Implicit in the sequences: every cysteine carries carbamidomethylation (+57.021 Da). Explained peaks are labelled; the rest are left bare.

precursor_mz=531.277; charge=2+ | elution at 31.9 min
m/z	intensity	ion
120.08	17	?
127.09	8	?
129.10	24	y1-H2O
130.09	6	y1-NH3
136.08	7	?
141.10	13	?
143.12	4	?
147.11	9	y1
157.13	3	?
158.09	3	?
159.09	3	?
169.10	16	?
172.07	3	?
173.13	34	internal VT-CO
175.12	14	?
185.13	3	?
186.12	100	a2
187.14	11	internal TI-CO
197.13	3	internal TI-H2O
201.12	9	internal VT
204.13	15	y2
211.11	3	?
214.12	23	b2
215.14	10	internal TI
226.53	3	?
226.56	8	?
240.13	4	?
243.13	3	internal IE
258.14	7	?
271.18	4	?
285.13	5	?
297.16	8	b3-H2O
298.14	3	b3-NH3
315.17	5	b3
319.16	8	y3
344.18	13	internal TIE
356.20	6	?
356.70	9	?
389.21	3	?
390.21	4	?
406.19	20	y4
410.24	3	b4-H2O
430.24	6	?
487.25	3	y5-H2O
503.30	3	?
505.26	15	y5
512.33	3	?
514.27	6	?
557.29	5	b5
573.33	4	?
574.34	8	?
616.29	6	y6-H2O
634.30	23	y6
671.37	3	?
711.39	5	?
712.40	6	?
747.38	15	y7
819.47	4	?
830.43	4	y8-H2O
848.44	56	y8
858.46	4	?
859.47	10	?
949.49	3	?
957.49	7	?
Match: NVTIEVSDGK [0.99]
Mods: none | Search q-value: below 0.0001 | Termini: one end was not made by the enzyme

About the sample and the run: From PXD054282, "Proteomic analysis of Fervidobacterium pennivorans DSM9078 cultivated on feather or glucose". Organism of origin: Fervidobacterium pennivorans DSM 9078. The proteins underwent trypsin digestion. MS instrument: Orbitrap Exploris 480.